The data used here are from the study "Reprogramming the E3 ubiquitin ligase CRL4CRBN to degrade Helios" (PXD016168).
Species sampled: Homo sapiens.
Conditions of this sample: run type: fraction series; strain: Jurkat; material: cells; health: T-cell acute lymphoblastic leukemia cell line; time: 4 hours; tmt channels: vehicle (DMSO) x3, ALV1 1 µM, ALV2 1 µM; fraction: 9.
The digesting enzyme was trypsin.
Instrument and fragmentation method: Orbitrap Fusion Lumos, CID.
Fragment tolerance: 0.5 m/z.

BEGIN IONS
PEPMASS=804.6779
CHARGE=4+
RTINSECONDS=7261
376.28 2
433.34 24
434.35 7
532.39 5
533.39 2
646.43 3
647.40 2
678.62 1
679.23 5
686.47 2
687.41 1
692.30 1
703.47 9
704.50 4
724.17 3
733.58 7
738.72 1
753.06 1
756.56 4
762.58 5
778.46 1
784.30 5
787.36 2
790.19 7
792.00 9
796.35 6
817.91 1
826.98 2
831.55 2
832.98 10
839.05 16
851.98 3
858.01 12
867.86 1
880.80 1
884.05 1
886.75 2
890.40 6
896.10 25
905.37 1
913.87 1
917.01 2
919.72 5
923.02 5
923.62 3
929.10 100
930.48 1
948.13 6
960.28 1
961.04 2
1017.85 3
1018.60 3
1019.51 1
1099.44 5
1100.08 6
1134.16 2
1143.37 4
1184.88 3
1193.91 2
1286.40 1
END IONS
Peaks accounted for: {"433.34": "y2", "532.39": "y3", "646.43": "y4", "703.47": "y5", "896.10": "b14++", "1099.44": "b17++", "686.47": "y5-NH3", "434.35": "y2 M+1", "533.39": "y3 M+1", "704.50": "y5 M+1"}
Proposed sequence: [+229.1629]-LQPLLNHLSHSYTGQDYSTQGNVGK[+229.1629]
Assignment confidence: near certain, 99%
Modified residues: a TMT 6/10/11-plex tag on the N-terminus and a TMT 6/10/11-plex tag on K25
Share of listed intensity explained: 24%
Bond coverage: 6 of 24
From protein: DNA primase large subunit (PRIM2, P49643)
Observed mass: 3214.682 Da
Stretches of unproven order: L1-G14, Q15-Y17, S18-Q20, G24-K25